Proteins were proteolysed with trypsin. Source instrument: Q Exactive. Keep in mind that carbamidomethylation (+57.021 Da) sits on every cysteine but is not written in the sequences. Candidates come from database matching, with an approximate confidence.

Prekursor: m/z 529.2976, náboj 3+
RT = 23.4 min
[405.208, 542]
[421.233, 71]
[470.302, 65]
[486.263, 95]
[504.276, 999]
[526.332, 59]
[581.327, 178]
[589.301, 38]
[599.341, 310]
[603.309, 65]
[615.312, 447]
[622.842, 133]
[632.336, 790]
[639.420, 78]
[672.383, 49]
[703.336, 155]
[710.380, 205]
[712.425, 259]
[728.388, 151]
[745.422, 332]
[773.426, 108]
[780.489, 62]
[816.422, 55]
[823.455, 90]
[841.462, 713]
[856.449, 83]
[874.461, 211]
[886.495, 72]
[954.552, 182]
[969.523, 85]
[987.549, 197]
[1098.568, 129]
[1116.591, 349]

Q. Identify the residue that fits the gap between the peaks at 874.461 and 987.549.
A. The gap comes to 113.088. The residue that fits is leucine or isoleucine (L/I), residue mass 113.084.

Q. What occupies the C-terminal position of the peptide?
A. R, arginine.

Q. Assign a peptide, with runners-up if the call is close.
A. LEVKEIELQVTER
Probability correct: 0.99

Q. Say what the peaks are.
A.
405.208  y3
504.276  y4
632.336  y5
745.422  y6
874.461  y7
987.549  y8
1116.591  y9
622.842  y10++
672.383  y11++
470.302  b4
599.341  b5
712.425  b6
841.462  b7
421.233  b7++
954.552  b8
486.263  y4-H2O
615.312  y5-NH3
728.388  y6-NH3
856.449  y7-H2O
969.523  y8-H2O
1098.568  y9-H2O
581.327  b5-H2O
823.455  b7-H2O

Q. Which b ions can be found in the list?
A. b4, b5, b6, b7 and b8.

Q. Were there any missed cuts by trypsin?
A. Count: 1. Location: after K4.

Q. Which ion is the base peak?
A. Ion: y4. m/z: 504.276. Corresponds to the last 4 residues (VTER), charge 1+.